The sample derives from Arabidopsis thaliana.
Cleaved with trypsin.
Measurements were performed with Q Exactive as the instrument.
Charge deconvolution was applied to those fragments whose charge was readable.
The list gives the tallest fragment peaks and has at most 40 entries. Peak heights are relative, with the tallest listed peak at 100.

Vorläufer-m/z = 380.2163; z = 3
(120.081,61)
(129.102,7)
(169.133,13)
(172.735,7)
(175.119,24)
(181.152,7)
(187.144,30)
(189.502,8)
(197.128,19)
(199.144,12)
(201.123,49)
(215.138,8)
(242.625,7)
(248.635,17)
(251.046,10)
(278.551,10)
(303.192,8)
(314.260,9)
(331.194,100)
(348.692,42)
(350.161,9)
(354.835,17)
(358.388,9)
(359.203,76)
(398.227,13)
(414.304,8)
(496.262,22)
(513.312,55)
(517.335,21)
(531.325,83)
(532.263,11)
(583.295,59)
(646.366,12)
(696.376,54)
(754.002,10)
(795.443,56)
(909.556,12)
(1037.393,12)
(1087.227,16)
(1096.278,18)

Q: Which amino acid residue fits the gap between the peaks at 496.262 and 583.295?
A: The peaks are 87.033 apart, matching serine (S) with residue mass 87.032.

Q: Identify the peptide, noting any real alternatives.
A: FPVVLSHPSR (near certain)

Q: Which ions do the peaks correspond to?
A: {"331.194": "y9^3", "359.203": "y3", "120.081": "Imm-F", "583.295": "y5", "795.443": "y7", "696.376": "y6", "201.123": "int(LS)", "348.692": "y6^2", "175.119": "y1", "496.262": "y4", "197.128": "int(PV)", "248.635": "y4^2", "398.227": "y7^2", "169.133": "int(PV-CO)", "199.144": "int(VV)"}